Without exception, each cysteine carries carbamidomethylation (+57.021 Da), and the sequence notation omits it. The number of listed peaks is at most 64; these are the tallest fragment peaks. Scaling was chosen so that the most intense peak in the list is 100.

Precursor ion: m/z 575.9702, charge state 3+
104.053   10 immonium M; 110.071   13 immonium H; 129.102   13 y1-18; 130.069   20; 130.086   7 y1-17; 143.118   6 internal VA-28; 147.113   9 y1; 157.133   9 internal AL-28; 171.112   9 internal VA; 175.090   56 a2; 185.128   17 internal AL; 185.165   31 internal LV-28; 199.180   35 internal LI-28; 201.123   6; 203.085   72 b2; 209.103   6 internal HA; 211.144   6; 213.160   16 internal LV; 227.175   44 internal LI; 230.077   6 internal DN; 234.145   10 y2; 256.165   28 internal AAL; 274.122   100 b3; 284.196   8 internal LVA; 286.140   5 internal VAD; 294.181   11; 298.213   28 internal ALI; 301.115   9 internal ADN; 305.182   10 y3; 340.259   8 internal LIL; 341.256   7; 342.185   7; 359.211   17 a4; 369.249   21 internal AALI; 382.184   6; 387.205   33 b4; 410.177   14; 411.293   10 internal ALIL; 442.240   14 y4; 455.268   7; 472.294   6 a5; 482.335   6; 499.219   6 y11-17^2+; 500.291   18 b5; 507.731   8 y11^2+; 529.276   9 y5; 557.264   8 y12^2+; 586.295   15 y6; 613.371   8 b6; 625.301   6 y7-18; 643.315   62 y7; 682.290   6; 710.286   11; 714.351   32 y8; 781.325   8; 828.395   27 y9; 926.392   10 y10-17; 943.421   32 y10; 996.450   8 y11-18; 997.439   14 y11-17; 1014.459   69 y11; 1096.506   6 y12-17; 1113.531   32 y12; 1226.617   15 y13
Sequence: MAALILVADNAGGSHASK
Match confidence: near certain, 99%
Bond coverage: 16 of 17; Neutral mass: 1724.889 Da

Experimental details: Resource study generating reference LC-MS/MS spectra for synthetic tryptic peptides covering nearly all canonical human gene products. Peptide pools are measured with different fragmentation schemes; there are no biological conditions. The sample: run type: standard. The peptide ions were fragmented by HCD. These are synthetic peptides, not a digest.